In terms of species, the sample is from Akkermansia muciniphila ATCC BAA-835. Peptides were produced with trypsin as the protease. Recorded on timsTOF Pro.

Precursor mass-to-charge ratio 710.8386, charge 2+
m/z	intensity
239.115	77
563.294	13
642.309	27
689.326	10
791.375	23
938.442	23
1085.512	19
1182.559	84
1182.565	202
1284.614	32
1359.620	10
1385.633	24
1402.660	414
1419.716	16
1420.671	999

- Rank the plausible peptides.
  HTPFFNNYRPQ
Match confidence: 0.99

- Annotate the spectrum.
  1420.671	precursor
1182.565	y9
239.115	b2
642.309	y10^2
791.375	y6
938.442	y7
1085.512	y8
563.294	y4

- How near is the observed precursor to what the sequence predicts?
  A theoretical m/z of 710.8415 puts the error at -4.0 ppm.

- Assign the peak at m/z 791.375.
  For m/z 791.375, the assignment is y6: the last 6 residues (NNYRPQ), charge 1+.

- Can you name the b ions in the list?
  b2.

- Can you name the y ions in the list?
  y4, y6, y7, y8, y9 and y10.